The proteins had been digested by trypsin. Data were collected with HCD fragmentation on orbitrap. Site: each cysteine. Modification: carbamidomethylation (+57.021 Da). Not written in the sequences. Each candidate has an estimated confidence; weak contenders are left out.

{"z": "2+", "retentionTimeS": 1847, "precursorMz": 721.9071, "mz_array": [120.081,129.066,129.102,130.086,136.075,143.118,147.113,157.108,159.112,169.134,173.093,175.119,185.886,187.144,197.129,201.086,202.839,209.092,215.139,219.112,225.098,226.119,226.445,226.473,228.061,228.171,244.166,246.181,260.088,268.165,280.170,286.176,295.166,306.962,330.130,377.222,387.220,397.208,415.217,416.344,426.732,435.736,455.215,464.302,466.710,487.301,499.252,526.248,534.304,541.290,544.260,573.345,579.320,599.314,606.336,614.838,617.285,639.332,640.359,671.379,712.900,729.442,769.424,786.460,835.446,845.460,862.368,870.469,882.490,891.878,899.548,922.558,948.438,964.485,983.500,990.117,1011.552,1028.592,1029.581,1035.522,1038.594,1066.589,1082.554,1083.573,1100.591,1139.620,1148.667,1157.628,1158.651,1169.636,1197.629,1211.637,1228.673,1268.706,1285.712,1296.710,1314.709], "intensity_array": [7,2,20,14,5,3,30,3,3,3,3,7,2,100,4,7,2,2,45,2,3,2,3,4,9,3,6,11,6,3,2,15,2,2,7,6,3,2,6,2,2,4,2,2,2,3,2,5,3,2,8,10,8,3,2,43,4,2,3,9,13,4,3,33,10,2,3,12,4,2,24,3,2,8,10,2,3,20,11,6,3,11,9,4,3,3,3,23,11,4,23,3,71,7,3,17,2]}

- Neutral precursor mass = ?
  1441.800 Da, from (m/z − 1.00728) × 2.

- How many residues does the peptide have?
  13 amino acid residues.

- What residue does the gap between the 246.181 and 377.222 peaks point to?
  The residue matching the gap of 131.041 is methionine (M), residue mass 131.040.

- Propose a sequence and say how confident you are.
  TIAEEIGRPVMVK (secure)

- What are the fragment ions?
  - 187.144: a2
- 1228.673: y11
- 215.139: b2
- 614.838: y11(2+)
- 786.460: y7
- 147.113: y1
- 899.548: y8
- 1197.629: b11
- 1157.628: y10
- 1028.592: y9
- 129.102: y1-H2O
- 1296.710: b12
- 286.176: b3
- 130.086: y1-NH3
- 712.900: parent-H2O(2+)
- 870.469: b8
- 246.181: y2
- 1066.589: b10
- 573.345: y5
- 671.379: y12(2+)
- 544.260: b5
- 579.320: y10(2+)
- 330.130: internal AEE
- 1268.706: a12
- 201.086: internal AE
- 415.217: b4
- 377.222: y3
- 526.248: b5-H2O
- 197.129: b2-H2O
- 435.736: b8(2+)
- 729.442: y6
- 1169.636: a11
- 1211.637: y11-NH3
- 1139.620: y10-H2O
- 1038.594: a10
- 228.171: y2-H2O
- 173.093: internal AE-CO
- 599.314: b11(2+)
- 268.165: b3-H2O
- 387.220: a4
- 397.208: b4-H2O
- 639.332: b6-H2O
- 426.732: b8-H2O(2+)
Apparently also in the isolation window: SGDFAEYGQALQR (2+), giving y1 175.119, b3 260.088, y4 487.301, y7 835.446, y8 964.485, y9 1035.522